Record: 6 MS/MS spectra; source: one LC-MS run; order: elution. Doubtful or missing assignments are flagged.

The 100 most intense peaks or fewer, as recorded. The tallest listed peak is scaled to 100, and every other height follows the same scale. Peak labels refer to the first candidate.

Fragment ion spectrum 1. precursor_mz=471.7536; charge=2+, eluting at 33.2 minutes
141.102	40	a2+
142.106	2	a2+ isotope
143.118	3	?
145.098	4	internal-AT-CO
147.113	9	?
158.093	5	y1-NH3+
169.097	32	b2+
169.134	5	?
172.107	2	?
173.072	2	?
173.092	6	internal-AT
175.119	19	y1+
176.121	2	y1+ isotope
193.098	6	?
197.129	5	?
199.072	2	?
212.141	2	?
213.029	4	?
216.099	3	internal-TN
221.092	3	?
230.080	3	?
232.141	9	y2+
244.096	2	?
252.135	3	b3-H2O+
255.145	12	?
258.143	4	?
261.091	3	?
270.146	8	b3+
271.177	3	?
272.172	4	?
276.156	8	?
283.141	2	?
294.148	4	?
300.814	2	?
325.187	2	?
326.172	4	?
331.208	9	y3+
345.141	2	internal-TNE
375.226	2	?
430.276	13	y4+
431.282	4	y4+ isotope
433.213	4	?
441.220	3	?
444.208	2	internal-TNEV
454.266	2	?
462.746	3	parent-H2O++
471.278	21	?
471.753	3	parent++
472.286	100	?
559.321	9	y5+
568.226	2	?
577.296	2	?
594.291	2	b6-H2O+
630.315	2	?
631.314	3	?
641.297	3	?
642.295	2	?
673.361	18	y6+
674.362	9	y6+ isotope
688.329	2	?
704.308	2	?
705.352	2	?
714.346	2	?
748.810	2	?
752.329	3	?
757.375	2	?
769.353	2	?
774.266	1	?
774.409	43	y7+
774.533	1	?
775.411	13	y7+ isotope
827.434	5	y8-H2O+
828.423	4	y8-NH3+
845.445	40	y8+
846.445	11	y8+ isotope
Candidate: PATNEVVGR
Assignment confidence: 99%
Close rivals: none in contention
Mods: none; Cleavages seen: 8 of 8

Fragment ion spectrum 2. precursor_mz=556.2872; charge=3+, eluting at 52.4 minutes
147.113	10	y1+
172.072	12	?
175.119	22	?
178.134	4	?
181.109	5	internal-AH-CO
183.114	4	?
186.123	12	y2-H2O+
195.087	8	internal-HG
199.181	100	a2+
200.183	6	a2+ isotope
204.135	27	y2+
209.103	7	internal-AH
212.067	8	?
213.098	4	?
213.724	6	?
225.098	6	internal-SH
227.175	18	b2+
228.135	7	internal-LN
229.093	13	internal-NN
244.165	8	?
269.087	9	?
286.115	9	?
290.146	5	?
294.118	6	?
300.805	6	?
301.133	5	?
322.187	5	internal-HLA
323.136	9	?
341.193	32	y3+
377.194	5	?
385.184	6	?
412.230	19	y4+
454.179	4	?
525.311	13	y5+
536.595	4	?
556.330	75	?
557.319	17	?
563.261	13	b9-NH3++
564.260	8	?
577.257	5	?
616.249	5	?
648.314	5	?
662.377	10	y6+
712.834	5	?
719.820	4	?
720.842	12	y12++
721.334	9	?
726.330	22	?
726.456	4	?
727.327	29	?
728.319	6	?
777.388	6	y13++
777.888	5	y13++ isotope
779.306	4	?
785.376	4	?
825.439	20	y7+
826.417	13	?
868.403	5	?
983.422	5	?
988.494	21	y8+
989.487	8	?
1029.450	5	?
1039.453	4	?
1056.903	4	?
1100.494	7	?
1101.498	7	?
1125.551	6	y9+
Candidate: LLNNSHYYHLAHGK
Assignment confidence: 99%
Close rivals: none in contention
Mods: none; Cleavages seen: 11 of 13

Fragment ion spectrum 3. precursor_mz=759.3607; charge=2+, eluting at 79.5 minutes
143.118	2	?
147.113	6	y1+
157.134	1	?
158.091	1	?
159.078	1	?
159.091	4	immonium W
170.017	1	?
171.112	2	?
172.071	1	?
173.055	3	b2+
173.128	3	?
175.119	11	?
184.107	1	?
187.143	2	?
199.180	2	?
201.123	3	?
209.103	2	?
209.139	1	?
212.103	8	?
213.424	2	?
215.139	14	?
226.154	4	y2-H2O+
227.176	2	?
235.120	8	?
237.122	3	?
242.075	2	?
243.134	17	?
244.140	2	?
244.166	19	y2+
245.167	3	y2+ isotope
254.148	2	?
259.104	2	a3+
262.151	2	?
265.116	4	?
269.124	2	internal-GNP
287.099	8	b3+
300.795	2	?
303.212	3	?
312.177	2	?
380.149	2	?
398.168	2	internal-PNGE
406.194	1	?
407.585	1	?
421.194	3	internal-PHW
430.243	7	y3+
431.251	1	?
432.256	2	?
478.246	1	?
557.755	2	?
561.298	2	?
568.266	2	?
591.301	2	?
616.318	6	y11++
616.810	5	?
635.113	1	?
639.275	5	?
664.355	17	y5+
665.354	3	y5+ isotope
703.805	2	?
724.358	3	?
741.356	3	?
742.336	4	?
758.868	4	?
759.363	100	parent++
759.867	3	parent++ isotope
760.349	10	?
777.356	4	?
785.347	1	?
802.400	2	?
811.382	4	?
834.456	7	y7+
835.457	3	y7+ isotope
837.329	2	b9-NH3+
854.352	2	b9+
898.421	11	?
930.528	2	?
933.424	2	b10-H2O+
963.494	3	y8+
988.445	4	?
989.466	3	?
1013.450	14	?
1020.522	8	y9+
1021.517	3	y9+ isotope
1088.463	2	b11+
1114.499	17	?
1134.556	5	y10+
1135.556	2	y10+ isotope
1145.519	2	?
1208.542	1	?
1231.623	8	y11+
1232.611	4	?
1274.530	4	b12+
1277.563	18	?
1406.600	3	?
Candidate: N(deam)GNPNGEGLPHWPK
Assignment confidence: 85%
Close rivals: NGN(deam)PNGEGLPHWPK (prob. 10%)
Mods: deamidation on N1; Cleavages seen: 10 of 13

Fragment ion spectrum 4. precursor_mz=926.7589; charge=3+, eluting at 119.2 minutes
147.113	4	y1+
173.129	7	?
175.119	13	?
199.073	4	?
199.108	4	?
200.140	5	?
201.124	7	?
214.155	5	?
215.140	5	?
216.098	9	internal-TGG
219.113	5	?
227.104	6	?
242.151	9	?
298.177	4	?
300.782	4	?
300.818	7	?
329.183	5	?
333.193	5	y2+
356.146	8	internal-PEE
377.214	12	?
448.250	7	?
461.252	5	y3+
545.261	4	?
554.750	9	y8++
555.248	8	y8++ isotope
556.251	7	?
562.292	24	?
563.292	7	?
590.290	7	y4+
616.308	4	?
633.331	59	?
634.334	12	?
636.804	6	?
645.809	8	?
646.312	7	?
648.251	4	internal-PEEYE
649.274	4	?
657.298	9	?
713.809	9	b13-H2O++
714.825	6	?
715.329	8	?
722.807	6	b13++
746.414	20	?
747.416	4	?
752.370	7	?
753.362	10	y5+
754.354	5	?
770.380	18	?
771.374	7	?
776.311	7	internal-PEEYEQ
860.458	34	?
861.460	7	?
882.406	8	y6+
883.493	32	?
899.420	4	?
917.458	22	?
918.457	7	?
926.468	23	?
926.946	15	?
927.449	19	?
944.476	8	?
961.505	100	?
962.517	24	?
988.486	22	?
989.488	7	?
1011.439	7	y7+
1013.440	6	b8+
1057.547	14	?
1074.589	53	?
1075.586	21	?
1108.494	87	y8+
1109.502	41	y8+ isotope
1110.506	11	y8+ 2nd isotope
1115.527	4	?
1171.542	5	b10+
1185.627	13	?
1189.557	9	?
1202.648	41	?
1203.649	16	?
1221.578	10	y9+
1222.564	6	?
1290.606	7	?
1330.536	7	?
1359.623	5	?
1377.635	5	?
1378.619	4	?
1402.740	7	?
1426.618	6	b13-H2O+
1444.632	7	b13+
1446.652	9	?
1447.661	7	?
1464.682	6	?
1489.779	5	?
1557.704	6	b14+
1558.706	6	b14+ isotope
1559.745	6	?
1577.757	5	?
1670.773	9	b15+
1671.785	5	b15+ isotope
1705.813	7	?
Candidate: FPTLEH(cam)C(cam)ATGGESLLPEEYEQWK
Assignment confidence: 35%
Close rivals: (cam)-FPTLEHC(cam)ATGGESLLPEEYEQWK (prob. 30%)

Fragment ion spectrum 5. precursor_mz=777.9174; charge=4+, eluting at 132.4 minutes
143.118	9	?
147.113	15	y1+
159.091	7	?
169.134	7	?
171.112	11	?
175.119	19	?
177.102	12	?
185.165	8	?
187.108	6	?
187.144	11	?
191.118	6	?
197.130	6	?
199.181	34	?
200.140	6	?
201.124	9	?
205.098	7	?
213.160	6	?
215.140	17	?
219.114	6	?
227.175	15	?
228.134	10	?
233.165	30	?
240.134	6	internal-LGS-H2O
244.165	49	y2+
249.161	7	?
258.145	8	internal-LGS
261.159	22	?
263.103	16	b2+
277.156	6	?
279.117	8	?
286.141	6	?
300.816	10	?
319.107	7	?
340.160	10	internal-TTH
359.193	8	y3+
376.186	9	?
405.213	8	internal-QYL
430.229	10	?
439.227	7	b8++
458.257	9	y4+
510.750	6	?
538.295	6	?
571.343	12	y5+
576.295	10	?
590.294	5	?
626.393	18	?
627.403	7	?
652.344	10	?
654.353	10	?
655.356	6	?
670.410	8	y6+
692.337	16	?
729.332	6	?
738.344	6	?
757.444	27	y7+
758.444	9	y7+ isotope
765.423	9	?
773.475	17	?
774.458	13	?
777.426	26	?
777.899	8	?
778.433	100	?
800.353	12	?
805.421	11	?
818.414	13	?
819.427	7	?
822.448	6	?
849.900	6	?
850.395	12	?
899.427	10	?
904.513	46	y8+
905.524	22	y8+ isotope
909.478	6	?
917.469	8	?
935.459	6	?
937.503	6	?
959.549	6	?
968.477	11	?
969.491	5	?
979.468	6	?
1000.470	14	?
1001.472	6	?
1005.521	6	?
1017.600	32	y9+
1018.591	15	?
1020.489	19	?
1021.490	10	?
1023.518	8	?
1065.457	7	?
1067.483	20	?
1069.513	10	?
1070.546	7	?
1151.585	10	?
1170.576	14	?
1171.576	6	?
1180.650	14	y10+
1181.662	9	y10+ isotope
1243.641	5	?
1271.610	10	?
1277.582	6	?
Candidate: FDGNTLKTTHVVNLGSNQYLFSVIVDPK picked at isotope +2
Assignment confidence: 70%
Close rivals: FDGN(deam)TLKTTHVVNLGSNQYLFSVIVDPK picked at isotope +1 (prob. 10%)

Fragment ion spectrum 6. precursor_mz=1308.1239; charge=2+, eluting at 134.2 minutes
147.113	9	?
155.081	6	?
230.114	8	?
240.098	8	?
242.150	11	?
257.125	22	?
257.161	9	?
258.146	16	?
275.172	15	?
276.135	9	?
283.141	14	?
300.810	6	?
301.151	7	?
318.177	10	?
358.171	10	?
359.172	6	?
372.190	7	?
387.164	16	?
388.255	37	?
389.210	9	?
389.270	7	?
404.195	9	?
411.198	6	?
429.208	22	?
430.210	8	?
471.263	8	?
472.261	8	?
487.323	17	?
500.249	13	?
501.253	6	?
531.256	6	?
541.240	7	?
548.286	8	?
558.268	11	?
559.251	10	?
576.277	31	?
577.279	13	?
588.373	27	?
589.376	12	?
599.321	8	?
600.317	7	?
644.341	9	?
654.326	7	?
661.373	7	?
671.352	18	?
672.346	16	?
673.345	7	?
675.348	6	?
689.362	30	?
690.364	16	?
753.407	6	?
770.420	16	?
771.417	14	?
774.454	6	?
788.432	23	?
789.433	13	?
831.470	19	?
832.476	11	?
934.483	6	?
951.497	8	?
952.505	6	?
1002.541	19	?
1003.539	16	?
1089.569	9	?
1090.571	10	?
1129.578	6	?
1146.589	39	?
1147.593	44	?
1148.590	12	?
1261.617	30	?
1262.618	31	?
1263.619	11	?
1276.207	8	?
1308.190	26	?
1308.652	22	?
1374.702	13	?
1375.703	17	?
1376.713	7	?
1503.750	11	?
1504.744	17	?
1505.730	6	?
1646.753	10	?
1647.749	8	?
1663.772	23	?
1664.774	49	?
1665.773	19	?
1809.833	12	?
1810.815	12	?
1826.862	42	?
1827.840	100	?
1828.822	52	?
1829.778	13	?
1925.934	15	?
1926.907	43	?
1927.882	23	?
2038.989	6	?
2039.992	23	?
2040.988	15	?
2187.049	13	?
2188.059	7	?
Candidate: not identified

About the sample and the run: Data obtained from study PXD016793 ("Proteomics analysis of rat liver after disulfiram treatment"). The sample comes from Rattus norvegicus. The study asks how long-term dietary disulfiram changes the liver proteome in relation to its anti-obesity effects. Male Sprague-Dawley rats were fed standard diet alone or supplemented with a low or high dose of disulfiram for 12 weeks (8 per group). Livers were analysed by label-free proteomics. Experimental condition: strain: Sprague-Dawley; material: liver; treatment: disulfiram; dose: 100 mg/kg body weight; medium: standard diet; time: 12 weeks. The enzyme used for digestion was trypsin. Mass spectrometer Q Exactive, fragmentation HCD.